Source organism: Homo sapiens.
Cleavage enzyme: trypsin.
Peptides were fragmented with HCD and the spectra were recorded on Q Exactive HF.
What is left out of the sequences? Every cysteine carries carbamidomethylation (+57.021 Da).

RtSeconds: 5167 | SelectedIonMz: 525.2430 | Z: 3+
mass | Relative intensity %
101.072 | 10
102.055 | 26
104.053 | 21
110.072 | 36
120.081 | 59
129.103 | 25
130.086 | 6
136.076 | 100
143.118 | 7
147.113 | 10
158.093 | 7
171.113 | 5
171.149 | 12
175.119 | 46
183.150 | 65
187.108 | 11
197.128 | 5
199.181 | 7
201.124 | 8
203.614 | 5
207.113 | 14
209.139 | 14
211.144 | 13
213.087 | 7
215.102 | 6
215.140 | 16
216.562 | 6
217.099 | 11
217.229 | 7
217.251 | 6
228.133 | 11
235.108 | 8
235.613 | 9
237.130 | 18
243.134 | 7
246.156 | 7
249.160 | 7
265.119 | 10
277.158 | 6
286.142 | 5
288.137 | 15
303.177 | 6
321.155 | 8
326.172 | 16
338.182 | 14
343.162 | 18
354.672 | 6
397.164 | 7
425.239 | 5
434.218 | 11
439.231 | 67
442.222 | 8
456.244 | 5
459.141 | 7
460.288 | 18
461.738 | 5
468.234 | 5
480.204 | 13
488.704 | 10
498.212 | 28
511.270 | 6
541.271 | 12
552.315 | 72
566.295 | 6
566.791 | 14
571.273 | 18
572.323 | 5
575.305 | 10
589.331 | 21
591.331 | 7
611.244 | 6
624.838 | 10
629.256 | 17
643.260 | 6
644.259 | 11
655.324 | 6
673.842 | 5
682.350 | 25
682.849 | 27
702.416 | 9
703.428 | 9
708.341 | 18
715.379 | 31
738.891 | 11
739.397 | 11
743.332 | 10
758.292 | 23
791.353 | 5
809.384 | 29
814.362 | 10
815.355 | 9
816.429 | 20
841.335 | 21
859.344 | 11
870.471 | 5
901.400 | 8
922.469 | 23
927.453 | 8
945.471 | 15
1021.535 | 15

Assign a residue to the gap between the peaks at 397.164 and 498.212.
A residue mass of 101.048, that of threonine (T), matches the observed gap of 101.048.

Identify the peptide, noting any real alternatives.
HVCTMETYITYR [0.99]

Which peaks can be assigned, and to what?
[(102.055, "imm E"), (104.053, "imm M"), (110.072, "imm H"), (136.076, "imm Y"), (158.093, "y1-NH3"), (175.119, "y1"), (209.139, "a2"), (321.155, "y2-NH3"), (338.182, "y2"), (397.164, "b3"), (439.231, "y3"), (480.204, "b4-H2O"), (498.212, "b4"), (552.315, "y4"), (611.244, "b5-H2O"), (629.256, "b5"), (715.379, "y5"), (758.292, "b6"), (816.429, "y6"), (841.335, "b7-H2O"), (859.344, "b7"), (927.453, "y7-H2O"), (945.471, "y7")]

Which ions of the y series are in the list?
y1, y2, y3, y4, y5, y6 and y7.